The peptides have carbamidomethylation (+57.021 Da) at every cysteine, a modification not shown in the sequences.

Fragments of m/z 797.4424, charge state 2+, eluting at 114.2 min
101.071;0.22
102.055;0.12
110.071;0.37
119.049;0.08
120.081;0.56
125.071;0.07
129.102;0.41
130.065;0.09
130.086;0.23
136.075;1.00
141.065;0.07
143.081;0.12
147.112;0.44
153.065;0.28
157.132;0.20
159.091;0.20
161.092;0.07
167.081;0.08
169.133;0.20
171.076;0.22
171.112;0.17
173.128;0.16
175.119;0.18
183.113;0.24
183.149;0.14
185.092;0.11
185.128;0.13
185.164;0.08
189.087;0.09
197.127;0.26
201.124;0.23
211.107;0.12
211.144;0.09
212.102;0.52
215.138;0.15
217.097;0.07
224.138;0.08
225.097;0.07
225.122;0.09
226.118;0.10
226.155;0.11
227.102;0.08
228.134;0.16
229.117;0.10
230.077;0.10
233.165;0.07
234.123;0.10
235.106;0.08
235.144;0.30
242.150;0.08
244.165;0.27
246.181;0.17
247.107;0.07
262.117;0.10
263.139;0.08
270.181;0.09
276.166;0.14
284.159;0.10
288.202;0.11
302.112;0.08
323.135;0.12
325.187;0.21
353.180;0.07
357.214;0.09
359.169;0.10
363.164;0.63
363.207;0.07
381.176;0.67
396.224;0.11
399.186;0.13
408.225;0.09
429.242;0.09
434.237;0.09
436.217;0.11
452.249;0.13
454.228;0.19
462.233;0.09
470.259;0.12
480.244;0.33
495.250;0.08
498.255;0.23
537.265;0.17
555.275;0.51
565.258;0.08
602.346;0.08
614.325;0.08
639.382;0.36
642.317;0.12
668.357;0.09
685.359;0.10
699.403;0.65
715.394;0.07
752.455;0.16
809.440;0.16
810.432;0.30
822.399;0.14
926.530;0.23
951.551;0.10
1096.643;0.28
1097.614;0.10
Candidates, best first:
- [-17.0265]-QVSTVGLVQPNLEVK [99%]
Modifications: cyclisation to pyroglutamate on the N-terminus
Chemical formula: C71H120N18O23
Precursor error: -4.5 ppm
Share of listed intensity explained: 35%
Cleavages seen: 9 of 14
Stretches of unproven order: Q1-V2, S3-T4, V8-Q9, N11-E13
Fragment matches: b4-H2O = 381.176; y6 = 699.403; b6 = 555.275; y1 = 147.112; y1-H2O = 129.102; b5-H2O = 480.244; y7-NH3 = 810.432; y10 = 1096.643; a2 = 183.113; y1-NH3 = 130.086; y8 = 926.530; b5 = 498.255; immonium Q = 101.071; VQP internal = 325.187; PNLE internal = 454.228; y2 = 246.181; b6-H2O = 537.265; b4 = 399.186; a5 = 470.259; immonium E = 102.055; b2 = 211.107; VGL internal = 270.181; y3-H2O = 357.214; b7 = 668.357; y5 = 602.346

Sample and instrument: The sample was digested using trypsin. Peptides were fragmented with HCD and the spectra were recorded on Q Exactive.